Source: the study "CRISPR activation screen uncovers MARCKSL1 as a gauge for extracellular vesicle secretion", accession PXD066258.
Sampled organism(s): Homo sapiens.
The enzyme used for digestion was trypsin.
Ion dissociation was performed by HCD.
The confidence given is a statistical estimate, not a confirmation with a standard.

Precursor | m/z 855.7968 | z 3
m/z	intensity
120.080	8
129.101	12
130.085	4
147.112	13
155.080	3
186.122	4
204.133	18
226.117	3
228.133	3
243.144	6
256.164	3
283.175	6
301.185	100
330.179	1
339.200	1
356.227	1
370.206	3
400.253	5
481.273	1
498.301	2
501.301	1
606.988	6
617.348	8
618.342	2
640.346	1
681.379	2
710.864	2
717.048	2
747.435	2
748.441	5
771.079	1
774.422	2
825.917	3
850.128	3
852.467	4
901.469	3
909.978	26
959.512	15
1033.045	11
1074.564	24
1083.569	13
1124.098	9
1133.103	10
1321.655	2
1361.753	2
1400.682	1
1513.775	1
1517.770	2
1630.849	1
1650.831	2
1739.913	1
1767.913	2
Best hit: AAINKHIQTLRDWGVDVFTVPGK, 99%
Elemental formula: C117H185N33O32
Calculated monoisotopic mass: 2564.3863 Da
Mass error: -6.9 ppm
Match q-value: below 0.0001
Precursor neutral mass: 2564.369 Da
Peak annotations: 147.112 y1 | 204.133 y2 | 301.185 y3 | 400.253 y4 | 501.301 y5 | 747.435 y7 | 256.164 b3 | 370.206 b4 | 498.301 b5 | 748.441 b7 | 1361.753 b12 | 681.379 b12 2+ | 774.422 b13 2+ | 852.467 b15 2+ | 909.978 b16 2+ | 959.512 b17 2+ | 1033.045 b18 2+ | 1083.569 b19 2+ | 1133.103 b20 2+ | 129.101 y1-H2O | 130.085 y1-NH3 | 186.122 y2-H2O | 283.175 y3-H2O | 617.348 b6-H2O | 901.469 b16-NH3 2+ | 1074.564 b19-H2O 2+ | 1124.098 b20-H2O 2+ | 850.128 precursor-NH3 3+ | 155.080 internal PG | 228.133 internal IN | 243.144 internal NK | 356.227 internal INK | 120.080 Imm-F